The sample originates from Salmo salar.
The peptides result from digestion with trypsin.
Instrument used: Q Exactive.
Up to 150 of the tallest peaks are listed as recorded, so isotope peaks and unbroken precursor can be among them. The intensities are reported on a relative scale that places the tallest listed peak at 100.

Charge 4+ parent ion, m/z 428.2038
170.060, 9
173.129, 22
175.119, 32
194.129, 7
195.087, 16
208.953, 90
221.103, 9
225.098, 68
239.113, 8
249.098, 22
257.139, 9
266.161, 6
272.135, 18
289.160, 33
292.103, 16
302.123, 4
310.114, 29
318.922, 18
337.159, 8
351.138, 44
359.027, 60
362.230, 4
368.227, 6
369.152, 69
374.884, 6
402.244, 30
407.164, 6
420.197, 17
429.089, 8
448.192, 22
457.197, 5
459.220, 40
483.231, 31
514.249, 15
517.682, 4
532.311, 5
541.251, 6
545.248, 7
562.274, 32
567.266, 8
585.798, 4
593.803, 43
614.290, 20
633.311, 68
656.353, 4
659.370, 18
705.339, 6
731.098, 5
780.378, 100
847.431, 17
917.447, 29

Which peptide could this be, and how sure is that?
SHSGPQAQHFAC[Carbamidomethyl]INR
Confidence in the match: firm, 99%

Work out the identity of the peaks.
175.119  y1
289.160  y2
402.244  y3
562.274  y4
633.311  y5
780.378  y6
917.447  y7
459.220  y7^2
225.098  b2
369.152  b4
272.135  y2-NH3
545.248  y4-NH3
614.290  y10-NH3^2
351.138  b4-H2O
448.192  b5-H2O
457.197  b9-NH3^2
337.159  internal AQH

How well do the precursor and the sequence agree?
Compared with the calculated m/z (428.2036), the error amounts to +0.5 ppm.

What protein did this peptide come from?
Metalloproteinase inhibitor 2 (TIMP2, B5X8G7), residues 182 to 196.